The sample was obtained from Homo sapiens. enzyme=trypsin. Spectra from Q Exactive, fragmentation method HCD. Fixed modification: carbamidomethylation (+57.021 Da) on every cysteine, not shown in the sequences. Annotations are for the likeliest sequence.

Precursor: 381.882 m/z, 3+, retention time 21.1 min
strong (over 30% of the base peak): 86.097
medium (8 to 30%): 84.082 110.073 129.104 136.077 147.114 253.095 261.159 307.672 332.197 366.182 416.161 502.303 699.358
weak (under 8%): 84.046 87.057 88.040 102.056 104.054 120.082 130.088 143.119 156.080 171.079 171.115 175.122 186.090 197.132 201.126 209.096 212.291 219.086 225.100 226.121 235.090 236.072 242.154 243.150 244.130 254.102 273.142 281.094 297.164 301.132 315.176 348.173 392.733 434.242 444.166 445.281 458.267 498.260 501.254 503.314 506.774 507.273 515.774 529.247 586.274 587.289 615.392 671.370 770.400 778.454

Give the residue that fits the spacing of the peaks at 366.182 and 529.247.
Spacing 163.065 -> tyrosine (Y), residue mass 163.063.

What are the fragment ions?
- 147.114: y(1)
- 261.159: y(2)
- 332.197: y(3)
- 445.281: y(4)
- 502.303: y(5)
- 615.392: y(6)
- 778.454: y(7)
- 515.774: y(9)(2+)
- 366.182: b(3)
- 529.247: b(4)
- 699.358: b(6)
- 129.104: y(1)-H2O
- 130.088: y(1)-NH3
- 243.150: y(2)-H2O
- 244.130: y(2)-NH3
- 506.774: y(9)-H2O(2+)
- 348.173: b(3)-H2O
- 201.126: a(2)
- 501.254: a(4)
- 143.119: int. LG-CO
- 171.115: int. LG
- 186.090: int. AN
- 225.100: int. DH-CO
- 242.154: int. GLA
- 253.095: int. DH
- 301.132: int. HY
- 416.161: int. DHY
- 84.082: imm. K-NH3
- 86.097: imm. L/I
- 87.057: imm. N
- 88.040: imm. D
- 110.073: imm. H
- 136.077: imm. Y
- 507.273: y(9)-H2O(2+) iso1

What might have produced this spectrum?
IDHYLGLANK - confident

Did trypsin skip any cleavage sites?
Count: 0.

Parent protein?
Reticulon-4 (RTN4, Q9NQC3), residues 1162 to 1171.